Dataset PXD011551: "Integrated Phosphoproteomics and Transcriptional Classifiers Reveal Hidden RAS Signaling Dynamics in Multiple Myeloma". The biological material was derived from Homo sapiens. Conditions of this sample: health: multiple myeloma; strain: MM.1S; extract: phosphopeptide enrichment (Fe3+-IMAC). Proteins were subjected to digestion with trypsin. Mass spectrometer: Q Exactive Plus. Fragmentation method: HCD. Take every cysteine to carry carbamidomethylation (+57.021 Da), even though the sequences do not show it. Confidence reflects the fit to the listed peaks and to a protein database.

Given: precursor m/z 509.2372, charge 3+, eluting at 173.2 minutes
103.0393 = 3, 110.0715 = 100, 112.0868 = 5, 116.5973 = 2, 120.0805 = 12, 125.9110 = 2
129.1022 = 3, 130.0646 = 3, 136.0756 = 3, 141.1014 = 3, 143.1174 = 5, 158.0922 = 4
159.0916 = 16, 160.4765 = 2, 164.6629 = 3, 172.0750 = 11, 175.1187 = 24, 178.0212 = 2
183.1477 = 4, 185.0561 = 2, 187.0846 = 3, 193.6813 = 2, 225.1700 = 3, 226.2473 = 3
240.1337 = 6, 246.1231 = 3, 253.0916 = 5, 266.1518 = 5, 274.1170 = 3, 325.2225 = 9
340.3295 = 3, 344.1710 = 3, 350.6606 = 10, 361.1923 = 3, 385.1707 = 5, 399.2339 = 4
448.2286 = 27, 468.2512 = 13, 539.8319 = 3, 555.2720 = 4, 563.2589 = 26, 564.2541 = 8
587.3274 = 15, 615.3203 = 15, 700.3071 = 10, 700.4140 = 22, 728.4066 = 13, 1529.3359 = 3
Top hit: RLES[+79.9663]FLHDSWR
Probability correct: 99%
Theoretical neutral mass: 1524.6875 Da; Mass error: +1.5 ppm; Matched intensity: 67%; Backbone bonds with an ion: 6 of 10; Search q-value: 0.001; Neutral mass: 1524.690 Da; Order not fixed by the main ion series: R1-E3, S4-L6
Peak assignments: 175.1187 is y1 +R, 361.1923 is y2 +W, 448.2286 is y3 +S, 563.2589 is y4 +D, 700.3071 is y5 +H, 350.6606 is y5²⁺, 399.2339 is b3 +RLE, 158.0922 is y1-NH3, 344.1710 is y2-NH3, 468.2512 is b4-H3PO4, 615.3203 is b5-H3PO4, 728.4066 is b6-H3PO4, 246.1231 is int(SW-CO), 253.0916 is int(HD), 274.1170 is int(SW), 110.0715 is imm(H), 112.0868 is imm(R-NH3), 120.0805 is imm(F), 159.0916 is imm(W)